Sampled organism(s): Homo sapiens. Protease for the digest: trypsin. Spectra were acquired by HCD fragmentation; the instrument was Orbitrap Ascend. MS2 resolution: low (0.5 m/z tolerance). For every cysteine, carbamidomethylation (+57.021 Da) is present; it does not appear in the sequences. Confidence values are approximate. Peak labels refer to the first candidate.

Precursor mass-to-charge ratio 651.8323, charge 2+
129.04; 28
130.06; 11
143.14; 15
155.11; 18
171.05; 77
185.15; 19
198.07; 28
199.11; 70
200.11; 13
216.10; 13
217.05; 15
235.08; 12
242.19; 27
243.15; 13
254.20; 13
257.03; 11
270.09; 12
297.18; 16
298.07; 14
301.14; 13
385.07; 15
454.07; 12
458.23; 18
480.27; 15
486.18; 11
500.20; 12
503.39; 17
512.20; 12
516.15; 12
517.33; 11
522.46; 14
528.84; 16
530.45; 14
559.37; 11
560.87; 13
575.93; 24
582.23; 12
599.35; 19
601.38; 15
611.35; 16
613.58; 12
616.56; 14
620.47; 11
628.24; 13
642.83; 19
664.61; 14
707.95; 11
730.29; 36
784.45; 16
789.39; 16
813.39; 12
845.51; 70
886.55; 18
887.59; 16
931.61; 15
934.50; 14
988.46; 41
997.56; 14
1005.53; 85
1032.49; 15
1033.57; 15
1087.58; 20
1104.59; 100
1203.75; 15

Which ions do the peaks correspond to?
* 155.11 = y(1) +K(+8)
* 254.20 = y(2) +V
* 559.37 = y(5) +TGF
* 730.29 = y(7) +NG
* 845.51 = y(8) +D
* 1005.53 = y(9) +C
* 503.39 = y(9) 2+
* 1104.59 = y(10) +V
* 1203.75 = y(11) +V
* 199.11 = b(2) +VV
* 599.35 = y(6)-NH3
* 988.46 = y(9)-NH3
* 1032.49 = b(10)-NH3
* 171.05 = a(2)
* 270.09 = a(3)
* 458.23 = y(4) or b(4)
* 642.83 = parent-H2O 2+

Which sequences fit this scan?
VVVCDNGTGFVK(+8) [near certain, 99%]

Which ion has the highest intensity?
At m/z 1104.59: y(10), corresponding to the last 10 residues (VCDNGTGFVK), charge 1+.

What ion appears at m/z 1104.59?
Ion y(10) is the peak at m/z 1104.59: the last 10 residues (VCDNGTGFVK), charge 1+.